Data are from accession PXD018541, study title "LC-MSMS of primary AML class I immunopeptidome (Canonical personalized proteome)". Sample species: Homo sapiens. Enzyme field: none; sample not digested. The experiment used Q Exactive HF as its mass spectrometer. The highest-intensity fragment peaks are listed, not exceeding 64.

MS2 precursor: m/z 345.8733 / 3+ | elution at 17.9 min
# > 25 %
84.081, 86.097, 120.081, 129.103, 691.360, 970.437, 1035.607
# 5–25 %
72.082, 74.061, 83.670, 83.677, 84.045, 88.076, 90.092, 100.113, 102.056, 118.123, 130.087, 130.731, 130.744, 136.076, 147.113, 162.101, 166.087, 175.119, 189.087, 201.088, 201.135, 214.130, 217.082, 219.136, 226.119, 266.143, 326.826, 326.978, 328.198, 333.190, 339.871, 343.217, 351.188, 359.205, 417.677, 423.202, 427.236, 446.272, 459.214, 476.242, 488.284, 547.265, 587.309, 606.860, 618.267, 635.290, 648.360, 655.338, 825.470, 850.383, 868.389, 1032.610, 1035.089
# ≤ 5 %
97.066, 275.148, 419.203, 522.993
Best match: GRHPTVLQK (prob. 90%)
PTMs: none
Elemental formula: C45H78N16O12
Monoisotopic mass: 1034.5985 Da
Precursor error: -0.4 ppm
Share of listed intensity explained: 28%
Bonds covered: 5 of 8
Peak assignments:
y1 +K 147.113
y1++ 74.061
y6++ 343.217
b2 +GR 214.130
b3 +H 351.188
b5++ +PT 275.148
b6 +V 648.360
y1-H2O 129.103
y1-NH3 130.087
b5-H2O++ 266.143
precursor-H2O+++ 339.871
precursor 1035.607
imm(V) 72.082
imm(Q-NH3) 84.045
imm(K-NH3) 84.081
imm(L/I) 86.097